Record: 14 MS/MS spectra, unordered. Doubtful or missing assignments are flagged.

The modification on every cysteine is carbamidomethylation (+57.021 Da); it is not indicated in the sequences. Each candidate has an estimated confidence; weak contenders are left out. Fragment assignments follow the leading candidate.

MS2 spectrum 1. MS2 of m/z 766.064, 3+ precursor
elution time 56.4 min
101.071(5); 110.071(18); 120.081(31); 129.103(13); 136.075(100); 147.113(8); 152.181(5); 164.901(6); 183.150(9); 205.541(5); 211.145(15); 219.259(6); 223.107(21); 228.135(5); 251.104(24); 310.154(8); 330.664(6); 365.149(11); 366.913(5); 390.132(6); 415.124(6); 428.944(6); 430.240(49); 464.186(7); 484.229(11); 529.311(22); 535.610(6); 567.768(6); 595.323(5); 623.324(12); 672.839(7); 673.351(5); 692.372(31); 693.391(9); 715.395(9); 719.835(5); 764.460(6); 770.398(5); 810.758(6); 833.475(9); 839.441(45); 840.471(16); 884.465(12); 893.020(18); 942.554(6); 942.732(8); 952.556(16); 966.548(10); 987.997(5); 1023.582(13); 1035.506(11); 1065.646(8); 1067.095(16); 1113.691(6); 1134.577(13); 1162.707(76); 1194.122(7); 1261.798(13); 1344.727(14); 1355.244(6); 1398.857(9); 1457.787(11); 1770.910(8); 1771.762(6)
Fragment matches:
y4: 430.240
y5 +V: 529.311
y6 +Y: 692.372
y7 +F: 839.441
b2 +YS: 251.104
b3 +N: 365.149
b10^2: 567.768
b12^2 +PL: 672.839
y16-NH3^2: 884.465
a2: 223.107
internal PL-CO: 183.150
internal PL: 211.145
internal ATH: 310.154
imm H: 110.071
imm F: 120.081
imm Y: 136.075
Best hit: YSNFDVATHVPLIFYVPGRT [0.90]
PTMs: none; Backbone bonds with an ion: 8 of 19; Protein match: Iduronate 2-sulfatase (IDS, P22304); Protein's organism: Homo sapiens; Stretches of unproven order: Y1-S2, F4-V10, P11-L12, P17-T20

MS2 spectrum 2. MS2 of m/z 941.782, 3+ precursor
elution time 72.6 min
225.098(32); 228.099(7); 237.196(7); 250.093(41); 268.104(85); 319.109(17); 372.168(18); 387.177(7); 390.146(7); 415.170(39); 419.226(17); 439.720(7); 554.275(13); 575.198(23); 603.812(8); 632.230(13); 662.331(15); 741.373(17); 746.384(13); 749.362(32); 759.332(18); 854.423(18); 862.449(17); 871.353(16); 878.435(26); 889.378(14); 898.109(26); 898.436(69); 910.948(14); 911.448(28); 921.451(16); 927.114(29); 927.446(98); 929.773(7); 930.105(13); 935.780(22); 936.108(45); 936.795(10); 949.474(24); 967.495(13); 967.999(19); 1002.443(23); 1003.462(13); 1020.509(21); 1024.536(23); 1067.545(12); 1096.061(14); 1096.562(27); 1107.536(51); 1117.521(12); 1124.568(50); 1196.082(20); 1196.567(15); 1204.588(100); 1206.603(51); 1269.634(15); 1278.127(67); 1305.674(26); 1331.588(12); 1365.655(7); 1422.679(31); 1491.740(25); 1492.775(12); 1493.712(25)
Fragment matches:
y15^2: 911.448
y16^2 +I: 967.999
y17^2 +L: 1024.536
y19^2 +GS: 1096.562
y23^3: 898.436
b2 +(carb)-SH: 268.104
b3 +F: 415.170
b4 +C: 575.198
b5 +G: 632.230
b8 +GSL: 889.378
b9 +I: 1002.443
y21-H2O^2: 1196.082
y21-NH3^2: 1196.567
y22-H2O^2: 1269.634
b2-H2O: 250.093
b8-H2O: 871.353
a3: 387.177
precursor-H2O^3: 935.780
precursor-NH3^3: 936.108
Best hit: (carb)-SHFCGGSLISEQWVVSAAHCYKTR [0.90]
PTMs: carbamylation on the N-terminus; Backbone bonds with an ion: 8 of 23; Protein match: Trypsin-3 (PRSS3, P35030); Protein's organism: Homo sapiens; Stretches of unproven order: G6-S7, S10-R24

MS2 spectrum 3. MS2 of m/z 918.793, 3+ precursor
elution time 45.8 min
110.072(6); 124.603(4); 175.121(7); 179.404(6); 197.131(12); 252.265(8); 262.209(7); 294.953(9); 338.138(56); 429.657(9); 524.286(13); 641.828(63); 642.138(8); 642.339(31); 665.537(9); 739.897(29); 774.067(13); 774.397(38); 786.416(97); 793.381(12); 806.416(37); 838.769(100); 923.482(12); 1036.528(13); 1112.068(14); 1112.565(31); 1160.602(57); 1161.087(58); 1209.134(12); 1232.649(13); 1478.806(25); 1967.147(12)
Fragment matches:
y1 +R: 175.121
y7: 786.416
y8 +H: 923.482
y11^2 +PVY: 641.828
y13 +PV: 1478.806
y13^2: 739.897
y19^2: 1112.068
y20^2 +P: 1160.602
y21^2 +P: 1209.134
y21^3: 806.416
y22^3 +P: 838.769
b3 +(pyro)-QEP: 338.138
internal VP: 197.131
imm H: 110.072
y19^2+i: 1112.565
Best hit: (pyro)-QEPPPPYQEQVPVPVYHPTPSQTR [0.90]
PTMs: cyclisation to pyroglutamate on the N-terminus; Backbone bonds with an ion: 9 of 23; Protein match: RING finger protein 11 (RNF11, Q9Y3C5); Protein's organism: Homo sapiens; Stretches of unproven order: Q1-E2, P6-V11, P12-V13, P14-Y16, P18-T23

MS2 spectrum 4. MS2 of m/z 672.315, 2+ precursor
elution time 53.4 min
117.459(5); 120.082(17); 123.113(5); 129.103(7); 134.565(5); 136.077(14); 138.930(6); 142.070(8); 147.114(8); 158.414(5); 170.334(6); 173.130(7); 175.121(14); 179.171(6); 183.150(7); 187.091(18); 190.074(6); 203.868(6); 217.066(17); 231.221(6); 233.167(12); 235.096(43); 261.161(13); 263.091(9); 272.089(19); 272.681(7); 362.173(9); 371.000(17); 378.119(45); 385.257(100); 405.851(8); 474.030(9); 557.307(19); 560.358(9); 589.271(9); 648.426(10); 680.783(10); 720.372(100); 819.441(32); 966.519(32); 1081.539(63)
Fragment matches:
y1 +R: 175.121
y3 +PI: 385.257
y5 +GD: 557.307
y6 +Y: 720.372
y7 +V: 819.441
y8 +F: 966.519
y9 +D: 1081.539
b2 +MM: 263.091
b3 +D: 378.119
a2: 235.096
internal DFV: 362.173
imm F: 120.082
imm Y: 136.077
Best hit: MMDFVYGDPIR [0.99]
PTMs: none; Backbone bonds with an ion: 7 of 10; Protein match: RING finger protein 11 (RNF11, Q9Y3C5); Protein's organism: Homo sapiens; Stretches of unproven order: G7-D8, P9-I10

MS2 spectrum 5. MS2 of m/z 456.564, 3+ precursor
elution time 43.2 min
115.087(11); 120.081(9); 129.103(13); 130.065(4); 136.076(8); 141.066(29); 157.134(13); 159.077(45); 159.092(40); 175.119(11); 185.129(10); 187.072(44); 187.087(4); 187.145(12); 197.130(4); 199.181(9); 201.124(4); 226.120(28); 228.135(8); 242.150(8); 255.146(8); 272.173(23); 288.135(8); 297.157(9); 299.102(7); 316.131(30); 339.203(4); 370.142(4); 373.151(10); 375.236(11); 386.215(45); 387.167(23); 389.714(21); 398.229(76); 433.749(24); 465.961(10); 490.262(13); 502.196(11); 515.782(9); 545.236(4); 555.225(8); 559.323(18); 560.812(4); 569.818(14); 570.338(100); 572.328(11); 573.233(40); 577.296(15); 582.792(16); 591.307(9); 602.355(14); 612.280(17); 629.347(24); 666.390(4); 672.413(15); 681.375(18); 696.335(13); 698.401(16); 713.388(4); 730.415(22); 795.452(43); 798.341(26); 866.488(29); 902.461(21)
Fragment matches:
y1 +R: 175.119
y2 +P: 272.173
y3 +N: 386.215
y5 +IA: 570.338
y6 +Q: 698.401
y7 +P: 795.452
y7^2: 398.229
y8 +A: 866.488
y8^2: 433.749
y10^2 +WE: 591.307
b2 +GE: 187.072
b3 +W: 373.151
b4 +E: 502.196
b5 +A: 573.233
b7 +PQ: 798.341
y2-NH3: 255.146
y6-NH3: 681.375
y7-NH3^2: 389.714
y10-NH3^2: 582.792
b5-H2O: 555.225
a2: 159.077
a5: 545.236
internal IA-CO: 157.134
internal IA: 185.129
internal PQ: 226.120
internal QI: 242.150
internal EW-CO: 288.135
internal APQ: 297.157
internal EW: 316.131
internal PQI: 339.203
internal WEA: 387.167
imm W: 159.092
Best hit: GEWEAPQIANPR [0.99]
PTMs: none; Backbone bonds with an ion: 9 of 11; Protein match: Calnexin (CANX, P27824); Protein's organism: Homo sapiens; Stretches of unproven order: G1-E2, I8-A9

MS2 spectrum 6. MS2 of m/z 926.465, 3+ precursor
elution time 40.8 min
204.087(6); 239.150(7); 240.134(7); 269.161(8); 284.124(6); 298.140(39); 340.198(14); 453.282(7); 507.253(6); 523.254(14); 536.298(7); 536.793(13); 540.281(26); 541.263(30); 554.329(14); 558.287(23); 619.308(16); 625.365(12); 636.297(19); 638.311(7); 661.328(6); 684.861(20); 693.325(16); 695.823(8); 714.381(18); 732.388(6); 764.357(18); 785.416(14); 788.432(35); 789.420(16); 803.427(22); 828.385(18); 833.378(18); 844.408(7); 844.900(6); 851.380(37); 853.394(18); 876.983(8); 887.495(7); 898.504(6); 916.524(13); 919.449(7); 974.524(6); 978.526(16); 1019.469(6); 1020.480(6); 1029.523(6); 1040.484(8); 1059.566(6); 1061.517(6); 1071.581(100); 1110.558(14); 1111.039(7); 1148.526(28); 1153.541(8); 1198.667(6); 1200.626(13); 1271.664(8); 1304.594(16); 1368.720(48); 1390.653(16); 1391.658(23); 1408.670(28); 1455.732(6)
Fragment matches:
y2 +IH: 269.161
y3 +A: 340.198
y4 +L: 453.282
y5 +T: 554.329
y6 +A: 625.365
y7 +Y: 788.432
y8 +V: 887.495
y9 +S: 974.524
y10 +P: 1071.581
y10^2: 536.298
y11 +E: 1200.626
y12 +A: 1271.664
y13 +P: 1368.720
y13^2: 684.861
y14 +S: 1455.732
y21^2: 1061.517
b5: 558.287
b13^2: 661.328
b14 +S: 1408.670
b17^2 +PAE: 853.394
b2-H2O: 239.150
b2-NH3: 240.134
b5-H2O: 540.281
b5-NH3: 541.263
b6-NH3: 638.311
b9-NH3: 919.449
b14-H2O: 1390.653
b14-NH3: 1391.658
b17-H2O^2: 844.408
b17-NH3^2: 844.900
b23-H2O^2: 1153.541
internal PAE: 298.140
internal PPPSQ: 507.253
internal PSVYAT: 619.308
internal PPPSQE: 636.297
Best hit: QKATEPPPSQEGASPAEPSVYATLAIH selected as M+1 [0.90]
PTMs: none; Backbone bonds with an ion: 15 of 26; Protein match: Leukocyte immunoglobulin-like receptor subfamily B member 4 (LILRB4, Q8NHJ6); Protein's organism: Homo sapiens; Stretches of unproven order: Q1-E5, P7-A13, I26-H27

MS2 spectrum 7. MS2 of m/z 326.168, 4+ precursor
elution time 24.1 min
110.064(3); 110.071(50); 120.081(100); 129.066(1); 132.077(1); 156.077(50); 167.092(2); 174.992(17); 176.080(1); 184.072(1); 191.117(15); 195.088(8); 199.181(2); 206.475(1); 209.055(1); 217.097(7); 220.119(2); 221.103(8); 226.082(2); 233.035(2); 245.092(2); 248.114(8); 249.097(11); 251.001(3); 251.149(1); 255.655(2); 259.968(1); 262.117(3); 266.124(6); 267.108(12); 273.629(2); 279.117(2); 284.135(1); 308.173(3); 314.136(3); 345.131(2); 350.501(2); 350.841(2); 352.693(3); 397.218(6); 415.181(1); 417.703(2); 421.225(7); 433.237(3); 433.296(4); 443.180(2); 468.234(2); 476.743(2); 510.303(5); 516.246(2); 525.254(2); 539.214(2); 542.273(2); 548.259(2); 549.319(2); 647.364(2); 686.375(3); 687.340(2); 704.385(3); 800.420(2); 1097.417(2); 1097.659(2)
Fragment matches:
y1 +H: 156.077
y2 +Q: 284.135
y3 +I: 397.218
y4 +L: 510.303
y4^2: 255.655
y5 +H: 647.364
y6 +G: 704.385
y6^2: 352.693
y7^2 +H: 421.225
y9^2 +NQ: 542.273
y2-H2O: 266.124
y2-NH3: 267.108
y8-NH3^2: 476.743
a2: 191.117
internal HG-CO: 167.092
internal HG: 195.088
internal HL: 251.149
internal FN: 262.117
internal GHL: 308.173
imm H: 110.071
imm F: 120.081
Best hit: AFNQHGHLIQH [0.99]
PTMs: none; Backbone bonds with an ion: 8 of 10; Protein match: Zinc finger protein 250 (ZNF250, P15622); Protein's organism: Homo sapiens; Stretches of unproven order: A1-F2, N3-Q4

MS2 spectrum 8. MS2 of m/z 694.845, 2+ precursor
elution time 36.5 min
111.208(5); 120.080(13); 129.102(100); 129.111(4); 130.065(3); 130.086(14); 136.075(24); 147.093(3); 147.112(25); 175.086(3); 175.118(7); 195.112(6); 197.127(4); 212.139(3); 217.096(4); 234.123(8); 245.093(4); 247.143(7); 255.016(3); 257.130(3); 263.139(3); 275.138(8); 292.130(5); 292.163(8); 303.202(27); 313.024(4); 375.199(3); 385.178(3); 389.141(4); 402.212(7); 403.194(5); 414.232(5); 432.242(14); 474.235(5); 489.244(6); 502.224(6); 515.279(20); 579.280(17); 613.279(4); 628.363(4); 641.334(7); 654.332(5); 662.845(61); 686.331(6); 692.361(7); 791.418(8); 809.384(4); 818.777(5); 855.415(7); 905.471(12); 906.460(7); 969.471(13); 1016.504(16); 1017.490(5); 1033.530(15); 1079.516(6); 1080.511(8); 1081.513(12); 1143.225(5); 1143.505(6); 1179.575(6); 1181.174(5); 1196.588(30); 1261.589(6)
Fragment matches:
y1 +K: 147.112
y3 +GV: 303.202
y4 +E: 432.242
y5 +M(ox): 579.280
y6 +I: 692.361
y7 +Y: 855.415
y8 +N: 969.471
b2 +KY: 292.163
b9: 1143.505
y1-H2O: 129.102
y1-NH3: 130.086
y4-H2O: 414.232
y5-CH4SO: 515.279
y6-CH4SO: 628.363
y8-CH4SO: 905.471
y9-CH4SO: 1033.530
y9-H2O: 1079.516
y9-NH3: 1080.511
y10-CH4SO: 1196.588
b2-NH3: 275.138
b3-H2O: 402.212
b3-NH3: 403.194
b10-NH3^2: 613.279
precursor-CH4SO^2: 662.845
precursor-NH3^2: 686.331
imm Y: 136.075
Best hit: KYQNYIM(ox)EGVK [0.99]
PTMs: oxidation on M7; Backbone bonds with an ion: 9 of 10; Protein match: E3 ubiquitin-protein ligase RNF114 (RNF114, Q9Y508); Protein's organism: Homo sapiens; Stretches of unproven order: K1-Y2

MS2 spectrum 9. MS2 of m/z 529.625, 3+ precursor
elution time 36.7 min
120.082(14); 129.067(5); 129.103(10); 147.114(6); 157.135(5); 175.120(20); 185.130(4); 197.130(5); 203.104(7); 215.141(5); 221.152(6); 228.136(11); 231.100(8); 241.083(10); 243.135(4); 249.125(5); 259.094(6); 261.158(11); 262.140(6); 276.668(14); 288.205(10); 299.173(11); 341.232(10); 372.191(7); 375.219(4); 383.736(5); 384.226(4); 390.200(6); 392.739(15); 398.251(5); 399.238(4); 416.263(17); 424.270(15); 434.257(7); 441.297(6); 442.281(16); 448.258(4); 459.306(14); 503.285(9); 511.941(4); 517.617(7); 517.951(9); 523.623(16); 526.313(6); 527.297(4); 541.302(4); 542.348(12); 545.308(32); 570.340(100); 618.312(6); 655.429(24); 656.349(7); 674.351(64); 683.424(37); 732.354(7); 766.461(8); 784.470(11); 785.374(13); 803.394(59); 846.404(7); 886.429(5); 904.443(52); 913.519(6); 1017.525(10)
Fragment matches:
y1 +R: 175.120
y2 +I: 288.205
y3 +Q: 416.263
y4 +E: 545.308
y5 +E: 674.351
y6 +E: 803.394
y7 +T: 904.443
y8 +L: 1017.525
b3 +RLA: 341.232
b4 +T: 442.281
b5 +Q: 570.340
b6 +L: 683.424
b7 +T: 784.470
b7^2: 392.739
b8 +E: 913.519
y3-H2O: 398.251
y3-NH3: 399.238
y4-H2O: 527.297
y7-H2O: 886.429
b4-H2O: 424.270
b5-H2O^2: 276.668
b7-H2O: 766.461
b7-H2O^2: 383.736
b7-NH3^2: 384.226
b8-H2O^2: 448.258
a5: 542.348
a6: 655.429
precursor-H2O^3: 523.623
internal LA-CO: 157.135
internal LA: 185.130
internal LT-H2O: 197.130
internal TE-CO: 203.104
internal LT: 215.141
internal TE: 231.100
internal EE-H2O: 241.083
internal EE: 259.094
Best hit: RLATQLTEEEQIR [0.99]
PTMs: none; Backbone bonds with an ion: 10 of 12; Protein match: RING finger protein 11 (RNF11, Q9Y3C5); Protein's organism: Homo sapiens; Stretches of unproven order: R1-A3

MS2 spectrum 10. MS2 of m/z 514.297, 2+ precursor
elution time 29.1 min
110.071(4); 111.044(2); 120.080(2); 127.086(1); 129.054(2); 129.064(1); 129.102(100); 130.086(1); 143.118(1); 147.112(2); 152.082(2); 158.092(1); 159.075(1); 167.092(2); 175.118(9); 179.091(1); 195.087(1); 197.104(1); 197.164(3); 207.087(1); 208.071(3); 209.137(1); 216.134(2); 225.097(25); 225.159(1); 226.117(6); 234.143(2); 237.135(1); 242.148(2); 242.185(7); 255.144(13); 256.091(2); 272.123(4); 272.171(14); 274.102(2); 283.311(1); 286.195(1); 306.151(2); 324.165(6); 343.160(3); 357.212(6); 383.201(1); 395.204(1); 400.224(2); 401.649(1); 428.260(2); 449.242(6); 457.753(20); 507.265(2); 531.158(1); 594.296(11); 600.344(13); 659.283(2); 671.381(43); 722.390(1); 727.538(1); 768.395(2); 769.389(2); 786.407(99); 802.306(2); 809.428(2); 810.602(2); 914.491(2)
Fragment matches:
y1 +R: 175.118
y2 +P: 272.171
y3 +Q: 400.224
y5 +SL: 600.344
y6 +A: 671.381
y7 +D: 786.407
y8^2 +K: 457.753
b2 +IK: 242.185
b3 +D: 357.212
y1-NH3: 158.092
y2-NH3: 255.144
y3-NH3: 383.201
y7-H2O: 768.395
y8-NH3^2: 449.242
b2-NH3: 225.159
internal AS: 159.075
internal QP: 226.117
internal LQ: 242.148
internal DAS-H2O: 256.091
internal DAS: 274.102
Best hit: IKDASLQPR [0.99]
PTMs: none; Backbone bonds with an ion: 7 of 8; Protein match: E3 ubiquitin-protein ligase RNF114 (RNF114, Q9Y508); Protein's organism: Homo sapiens; Stretches of unproven order: S5-L6

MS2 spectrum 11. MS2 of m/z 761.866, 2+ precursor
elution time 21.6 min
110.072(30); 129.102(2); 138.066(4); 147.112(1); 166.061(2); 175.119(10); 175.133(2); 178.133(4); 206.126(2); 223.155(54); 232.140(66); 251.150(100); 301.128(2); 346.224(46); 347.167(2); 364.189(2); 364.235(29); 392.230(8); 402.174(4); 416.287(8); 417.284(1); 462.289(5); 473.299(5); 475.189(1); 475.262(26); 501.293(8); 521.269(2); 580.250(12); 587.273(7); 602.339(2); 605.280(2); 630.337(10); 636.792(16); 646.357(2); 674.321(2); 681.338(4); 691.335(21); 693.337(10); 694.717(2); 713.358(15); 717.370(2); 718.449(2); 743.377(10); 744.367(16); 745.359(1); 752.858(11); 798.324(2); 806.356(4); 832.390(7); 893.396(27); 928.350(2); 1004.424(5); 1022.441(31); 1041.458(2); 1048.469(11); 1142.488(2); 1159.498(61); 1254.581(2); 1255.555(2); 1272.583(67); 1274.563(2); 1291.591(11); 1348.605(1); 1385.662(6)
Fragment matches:
y1 +R: 175.119
y2 +G: 232.140
y3 +D: 347.167
y4 +K: 475.262
y6 +TD: 691.335
y8 +SD: 893.396
y9 +E: 1022.441
y10 +H: 1159.498
y10^2: 580.250
y11 +L: 1272.583
y11^2: 636.792
y12 +L: 1385.662
y12^2: 693.337
b2 +HL: 251.150
b3 +L: 364.235
b4 +H: 501.293
b5 +E: 630.337
b6 +S: 717.370
b7 +D: 832.390
b9 +TD: 1048.469
b11 +KD: 1291.591
b12 +G: 1348.605
y9-H2O: 1004.424
y11-H2O: 1254.581
y11-NH3: 1255.555
b3-H2O: 346.224
b11-NH3: 1274.563
a2: 223.155
a4: 473.299
a5: 602.339
precursor-H2O^2: 752.858
imm H: 110.072
Best hit: HLLHESDTDKDGR [0.99]
PTMs: none; Backbone bonds with an ion: 11 of 12; Protein match: Reticulocalbin-3 (RCN3, Q96D15); Protein's organism: Homo sapiens; Stretches of unproven order: T8-D9

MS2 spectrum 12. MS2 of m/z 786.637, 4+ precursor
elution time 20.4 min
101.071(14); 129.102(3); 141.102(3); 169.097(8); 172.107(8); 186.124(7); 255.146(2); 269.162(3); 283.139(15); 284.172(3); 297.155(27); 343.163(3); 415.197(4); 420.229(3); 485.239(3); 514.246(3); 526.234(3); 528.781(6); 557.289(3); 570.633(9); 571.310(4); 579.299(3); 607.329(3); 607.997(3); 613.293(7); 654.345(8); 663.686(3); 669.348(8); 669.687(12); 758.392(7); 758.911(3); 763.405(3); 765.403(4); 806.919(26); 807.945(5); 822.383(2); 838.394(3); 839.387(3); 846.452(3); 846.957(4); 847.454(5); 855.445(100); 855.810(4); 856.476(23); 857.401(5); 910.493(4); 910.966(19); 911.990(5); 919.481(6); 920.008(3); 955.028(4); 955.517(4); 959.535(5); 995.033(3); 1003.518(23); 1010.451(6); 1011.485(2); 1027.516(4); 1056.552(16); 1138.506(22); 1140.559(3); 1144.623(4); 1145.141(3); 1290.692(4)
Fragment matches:
y2 +HK: 284.172
y6: 765.403
y9 +PPP: 1056.552
y9^2: 528.781
y13^2: 758.392
y14^2 +P: 806.919
y15^2 +P: 855.445
y15^3: 570.633
y16^2 +Q: 919.481
y18^2 +PA: 1003.518
y18^3: 669.348
b4: 343.163
b6 +AA: 485.239
b7 +Q: 613.293
b12: 1010.451
b13 +Q: 1138.506
y16-NH3^2: 910.966
a2: 129.102
a3: 186.124
internal PA-CO: 141.102
internal PA: 169.097
internal PGQ: 283.139
internal QPA: 297.155
imm Q: 101.071
y18^3+i: 669.687
Best hit: GVGEAAQGGEPGQPAQPPPQPHPPPPQQQHK [0.90]
PTMs: none; Backbone bonds with an ion: 12 of 30; Protein match: Protein farnesyltransferase/geranylgeranyltransferase type-1 subunit alpha (FNTA, P49354); Protein's organism: Homo sapiens; Stretches of unproven order: G1-E4, G8-G12, P14-A15, P19-H22, P26-Q29, H30-K31

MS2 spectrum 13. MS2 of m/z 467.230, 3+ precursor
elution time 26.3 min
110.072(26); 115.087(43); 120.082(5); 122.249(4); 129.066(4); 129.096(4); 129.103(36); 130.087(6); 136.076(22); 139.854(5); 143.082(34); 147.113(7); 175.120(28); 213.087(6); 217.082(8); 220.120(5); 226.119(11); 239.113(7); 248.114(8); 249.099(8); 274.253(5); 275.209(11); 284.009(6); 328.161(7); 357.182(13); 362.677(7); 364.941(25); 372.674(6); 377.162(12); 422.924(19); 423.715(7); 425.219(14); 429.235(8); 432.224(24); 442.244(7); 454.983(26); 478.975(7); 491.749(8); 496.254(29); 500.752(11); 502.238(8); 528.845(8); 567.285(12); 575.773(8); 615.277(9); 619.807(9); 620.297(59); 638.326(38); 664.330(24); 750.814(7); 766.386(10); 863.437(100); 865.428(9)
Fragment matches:
y1 +R: 175.120
y3 +SY: 425.219
y4 +A: 496.254
y5 +A: 567.285
y6 +A: 638.326
y7 +Q: 766.386
y8 +P: 863.437
y8^2: 432.224
y9^2 +H: 500.752
b2 +AA: 143.082
y8-NH3^2: 423.715
y9-H2O^2: 491.749
y11-H2O^2: 620.297
b7-H2O^2: 372.674
a2: 115.087
internal PQ: 226.119
imm H: 110.072
imm Y: 136.076
Best hit: AAQQ(deam)HPQAAASYR [0.40] / AAQ(deam)QHPQAAASYR [0.35] / AAQQHPQAAASYR selected as M+1 [0.25]
Protein match: RNA-binding protein 14 (RBM14, Q96PK6); Protein's organism: Homo sapiens

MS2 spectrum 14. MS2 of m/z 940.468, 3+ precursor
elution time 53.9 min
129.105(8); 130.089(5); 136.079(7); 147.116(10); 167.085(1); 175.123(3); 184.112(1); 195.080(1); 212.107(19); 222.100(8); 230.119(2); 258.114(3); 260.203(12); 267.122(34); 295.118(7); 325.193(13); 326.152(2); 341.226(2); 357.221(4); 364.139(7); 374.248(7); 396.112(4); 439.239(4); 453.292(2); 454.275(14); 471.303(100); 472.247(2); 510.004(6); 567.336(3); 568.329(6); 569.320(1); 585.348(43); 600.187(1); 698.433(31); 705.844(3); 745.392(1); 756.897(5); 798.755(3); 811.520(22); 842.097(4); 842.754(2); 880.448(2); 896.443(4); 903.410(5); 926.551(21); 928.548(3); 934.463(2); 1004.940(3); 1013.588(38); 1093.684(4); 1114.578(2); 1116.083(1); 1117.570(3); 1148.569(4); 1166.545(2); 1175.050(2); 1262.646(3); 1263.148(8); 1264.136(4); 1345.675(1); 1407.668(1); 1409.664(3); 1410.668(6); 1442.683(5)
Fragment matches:
y6: 698.433
y7 +L: 811.520
b17^2: 1004.940
b20^2 +LLN: 1175.050
b20-NH3^2: 1166.545
precursor-H2O^3: 934.463
imm Y: 136.079
Best hit: SNLTPNVPNVCRMYCSDLLNPNLK [0.55]

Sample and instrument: The sample material stems from Homo sapiens. Tandem mass spectra were obtained by HCD.